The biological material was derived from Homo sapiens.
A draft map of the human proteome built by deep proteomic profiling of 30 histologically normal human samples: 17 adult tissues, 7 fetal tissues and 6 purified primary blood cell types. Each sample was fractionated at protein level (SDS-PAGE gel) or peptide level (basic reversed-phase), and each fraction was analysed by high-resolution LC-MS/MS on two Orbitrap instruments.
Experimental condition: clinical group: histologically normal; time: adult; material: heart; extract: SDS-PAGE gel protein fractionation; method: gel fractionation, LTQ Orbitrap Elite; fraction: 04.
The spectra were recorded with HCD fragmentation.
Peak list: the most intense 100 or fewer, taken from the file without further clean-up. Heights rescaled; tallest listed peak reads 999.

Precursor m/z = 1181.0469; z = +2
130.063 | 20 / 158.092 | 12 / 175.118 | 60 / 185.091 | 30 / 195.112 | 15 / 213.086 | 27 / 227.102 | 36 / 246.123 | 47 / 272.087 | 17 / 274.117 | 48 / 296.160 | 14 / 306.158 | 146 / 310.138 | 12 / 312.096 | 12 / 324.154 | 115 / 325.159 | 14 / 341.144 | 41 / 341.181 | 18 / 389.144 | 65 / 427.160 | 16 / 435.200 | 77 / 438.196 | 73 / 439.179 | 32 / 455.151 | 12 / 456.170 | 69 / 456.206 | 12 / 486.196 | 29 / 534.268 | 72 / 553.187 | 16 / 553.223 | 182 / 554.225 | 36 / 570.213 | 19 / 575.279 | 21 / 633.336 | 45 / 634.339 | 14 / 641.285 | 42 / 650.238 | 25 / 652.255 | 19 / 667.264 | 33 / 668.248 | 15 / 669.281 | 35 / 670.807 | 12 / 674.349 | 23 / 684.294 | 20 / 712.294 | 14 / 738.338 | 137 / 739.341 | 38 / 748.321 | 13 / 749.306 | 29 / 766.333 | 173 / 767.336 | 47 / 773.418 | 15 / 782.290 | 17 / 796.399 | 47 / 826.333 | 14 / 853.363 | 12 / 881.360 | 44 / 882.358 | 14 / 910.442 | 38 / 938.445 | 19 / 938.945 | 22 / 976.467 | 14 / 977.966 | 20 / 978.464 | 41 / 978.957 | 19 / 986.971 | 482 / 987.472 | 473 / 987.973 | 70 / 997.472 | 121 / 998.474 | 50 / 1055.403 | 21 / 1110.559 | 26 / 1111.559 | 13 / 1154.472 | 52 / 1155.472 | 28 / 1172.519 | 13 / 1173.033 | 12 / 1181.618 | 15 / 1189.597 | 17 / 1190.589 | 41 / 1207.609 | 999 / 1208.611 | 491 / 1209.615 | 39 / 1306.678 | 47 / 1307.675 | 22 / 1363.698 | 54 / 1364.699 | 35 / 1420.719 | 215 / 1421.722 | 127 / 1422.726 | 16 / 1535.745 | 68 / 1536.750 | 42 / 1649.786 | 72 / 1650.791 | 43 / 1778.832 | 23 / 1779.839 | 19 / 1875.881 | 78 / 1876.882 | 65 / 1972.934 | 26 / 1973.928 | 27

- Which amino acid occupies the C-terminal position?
  R = arginine.

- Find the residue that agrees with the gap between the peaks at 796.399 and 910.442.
  The gap comes to 114.043. The residue that fits is asparagine (N), residue mass 114.043.

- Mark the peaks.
  175.118 y(1)+ +R | 306.158 y(2)+ +M | 435.200 y(3)+ +E | 534.268 y(4)+ +V | 633.336 y(5)+ +V | 796.399 y(6)+ +Y | 910.442 y(7)+ +N | 997.472 y(8)+ +S | 1110.559 y(9)+ +I | 1207.609 y(10)+ +P | 1306.678 y(11)+ +V | 1363.698 y(12)+ +G | 1420.719 y(13)+ +G | 1535.745 y(14)+ +D | 1649.786 y(15)+ +N | 1778.832 y(16)+ +E | 1875.881 y(17)+ +P | 938.445 y(17)++ | 1972.934 y(18)+ +P | 986.971 y(18)++ | 274.117 b(2)+ +SW | 389.144 b(3)+ +D | 486.196 b(4)+ +P | 712.294 b(6)+ +PE | 826.333 b(7)+ +N | 1055.403 b(10)+ +DGG | 1154.472 b(11)+ +V | 158.092 y(1)-NH3+ | 1189.597 y(10)-H2O+ | 1190.589 y(10)-NH3+ | 977.966 y(18)-H2O++ | 978.464 y(18)-NH3++ | 246.123 a(2)+ | 684.294 a(6)+ | 1172.519 precursor-NH3++ | 185.091 internal-DP-CO | 195.112 internal-PP | 213.086 internal-DP | 227.102 internal-PE | 310.138 internal-DPP | 324.154 internal-PPE | 341.144 internal-PEN | 438.196 internal-PPEN | 439.179 internal-DPPE | 456.170 internal-PEND | 553.223 internal-PPEND | 570.213 internal-PENDGG | 575.279 internal-PISNY | 674.349 internal-PISNYV | 325.159 internal-PPE iso1 | 554.225 internal-PPEND iso1 | 634.339 y(5)+ iso1 | 938.945 y(17)++ iso1 | 987.472 y(18)++ iso1 | 987.973 y(18)++ iso2 | 998.474 y(8)+ iso1 | 1111.559 y(9)+ iso1 | 1155.472 b(11)+ iso1 | 1208.611 y(10)+ iso1 | 1209.615 y(10)+ iso2 | 1307.675 y(11)+ iso1 | 1364.699 y(12)+ iso1 | 1421.722 y(13)+ iso1 | 1422.726 y(13)+ iso2 | 1536.750 y(14)+ iso1 | 1650.791 y(15)+ iso1 | 1779.839 y(16)+ iso1 | 1876.882 y(17)+ iso1 | 1973.928 y(18)+ iso1

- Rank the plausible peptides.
  SWDPPENDGGVPISNYVVEMR
Probability: 0.99

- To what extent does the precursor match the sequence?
  That is an error of +2.1 ppm, since the calculated m/z is 1181.0444.

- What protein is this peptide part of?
  Titin (TTN, Q8WZ42), residues 22106 to 22126.

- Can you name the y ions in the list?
  y1, y2, y3, y4, y5, y6, y7, y8, y9, y10, y11, y12, y13, y14, y15, y16, y17 and y18.

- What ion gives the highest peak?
  m/z: 1207.609 | Ion: y(10)+ | Description: the last 10 residues (PISNYVVEMR), charge 1+